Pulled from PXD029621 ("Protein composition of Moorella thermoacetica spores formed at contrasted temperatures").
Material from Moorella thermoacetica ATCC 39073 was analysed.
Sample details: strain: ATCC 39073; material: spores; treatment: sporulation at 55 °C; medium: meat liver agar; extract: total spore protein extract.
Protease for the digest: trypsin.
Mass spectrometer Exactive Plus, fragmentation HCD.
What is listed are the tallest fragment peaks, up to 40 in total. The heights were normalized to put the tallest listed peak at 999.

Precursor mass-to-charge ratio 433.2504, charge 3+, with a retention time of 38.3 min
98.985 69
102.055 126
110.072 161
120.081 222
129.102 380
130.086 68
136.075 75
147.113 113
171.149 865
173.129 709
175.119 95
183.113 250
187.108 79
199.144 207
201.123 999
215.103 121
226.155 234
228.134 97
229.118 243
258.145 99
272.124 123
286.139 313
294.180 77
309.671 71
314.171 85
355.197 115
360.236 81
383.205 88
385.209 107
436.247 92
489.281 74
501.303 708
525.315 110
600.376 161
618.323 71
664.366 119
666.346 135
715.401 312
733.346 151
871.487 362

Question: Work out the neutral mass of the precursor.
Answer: 1296.729 Da, found by subtracting 1.00728 from the m/z and multiplying the difference by 3.

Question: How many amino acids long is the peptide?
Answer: The peptide is 12 residues long.

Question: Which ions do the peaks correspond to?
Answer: immonium E (102.055), y1-H2O (129.102), y1-NH3 (130.086), y1 (147.113), a2 (171.149), b2 (199.144), y2-H2O (258.145), int GVD (272.124), int DLG (286.139), b3 (314.171), int PKE (355.197), int VDLG (385.209), y8++ (436.247), y4 (501.303), y5 (600.376), y6 (715.401), y8 (871.487)

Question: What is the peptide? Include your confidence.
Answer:
* VVDLGVDVPKEK	very strong, 99%

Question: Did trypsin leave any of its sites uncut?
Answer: Total missed: 1 (after K10).

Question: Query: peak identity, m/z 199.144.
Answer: The peak at m/z 199.144 is assigned to b2, which represents the first 2 residues (VV), charge 1+.

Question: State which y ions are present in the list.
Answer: y1, y4, y5, y6 and y8.